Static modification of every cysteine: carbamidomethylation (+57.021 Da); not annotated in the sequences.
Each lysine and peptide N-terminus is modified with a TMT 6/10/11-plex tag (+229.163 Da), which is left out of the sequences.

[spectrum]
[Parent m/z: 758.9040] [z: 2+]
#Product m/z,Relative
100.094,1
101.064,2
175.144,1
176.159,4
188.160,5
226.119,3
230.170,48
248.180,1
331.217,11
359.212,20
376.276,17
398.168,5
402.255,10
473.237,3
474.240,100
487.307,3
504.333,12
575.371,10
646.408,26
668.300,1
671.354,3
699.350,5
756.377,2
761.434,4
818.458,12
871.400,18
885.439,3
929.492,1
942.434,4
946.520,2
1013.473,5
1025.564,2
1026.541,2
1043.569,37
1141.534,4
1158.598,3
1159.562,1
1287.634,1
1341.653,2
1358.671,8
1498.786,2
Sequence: EDPQGDAAQK 0.99
Modified residues: only the fixed ones
Formula: C58[13C]8H107N15[15N]2O23
Calculated mass: 1515.7935 Da
Intensity explained: 88%
Cleavages seen: 9 of 9
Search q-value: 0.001
Source protein: Alpha-1-antitrypsin (SERPINA1, P01009)
Precursor neutral mass: 1515.793 Da
Matched peaks:
- internal PQ, 226.119
- intact tag, 230.170
- a1, 331.217
- b1, 359.212
- y1, 376.276
- internal DPQG, 398.168
- b2, 474.240
- y2-NH3, 487.307
- y2, 504.333
- y3, 575.371
- y4, 646.408
- a4, 671.354
- b4, 699.350
- b5, 756.377
- y5, 761.434
- y6, 818.458
- b6, 871.400
- y7-NH3, 929.492
- b7, 942.434
- y7, 946.520
- b8, 1013.473
- y8-H2O, 1025.564
- y8-NH3, 1026.541
- y8, 1043.569
- b9, 1141.534
- y9, 1158.598

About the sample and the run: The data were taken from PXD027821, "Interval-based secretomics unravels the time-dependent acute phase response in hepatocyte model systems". Biological source: Homo sapiens. Sample conditions: material: secretome (cell culture supernatant). The digestion used trypsin. What were the spectra measured on? Q Exactive.